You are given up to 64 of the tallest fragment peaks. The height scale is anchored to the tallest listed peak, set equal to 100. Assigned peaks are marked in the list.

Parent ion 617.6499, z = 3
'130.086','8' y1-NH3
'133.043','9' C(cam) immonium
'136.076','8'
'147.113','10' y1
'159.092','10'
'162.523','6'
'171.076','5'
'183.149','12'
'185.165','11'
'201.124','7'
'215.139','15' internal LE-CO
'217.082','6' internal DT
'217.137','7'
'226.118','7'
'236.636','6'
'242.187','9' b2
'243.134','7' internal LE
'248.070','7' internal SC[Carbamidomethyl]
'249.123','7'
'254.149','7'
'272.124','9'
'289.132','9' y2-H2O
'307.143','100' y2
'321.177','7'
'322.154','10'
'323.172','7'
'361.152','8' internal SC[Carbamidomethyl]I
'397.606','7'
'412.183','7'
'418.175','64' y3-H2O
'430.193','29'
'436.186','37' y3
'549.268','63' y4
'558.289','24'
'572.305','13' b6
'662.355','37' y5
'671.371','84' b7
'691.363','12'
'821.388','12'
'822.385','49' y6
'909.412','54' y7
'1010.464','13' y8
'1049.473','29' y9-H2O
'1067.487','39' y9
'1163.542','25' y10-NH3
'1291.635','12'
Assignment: LKDTGGVLGTSC[Carbamidomethyl]ILEC[Carbamidomethyl]K 0.99
Modified residues: carbamidomethylation on C12 and carbamidomethylation on C16 | Elemental formula: C77H135N21O27S2 | Monoisotopic mass: 1849.9278 Da | Precursor error: +0.1 ppm | Explained intensity: 75% | Species: Mus musculus | Measured neutral mass: 1849.928 Da | Residues whose order the peaks leave open: L1-K2, D3-G6

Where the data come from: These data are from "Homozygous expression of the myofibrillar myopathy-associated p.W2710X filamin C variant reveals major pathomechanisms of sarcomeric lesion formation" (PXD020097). Sample origin: Mus musculus. The proteins had been digested by trypsin. Acquisition instrument: Q Exactive.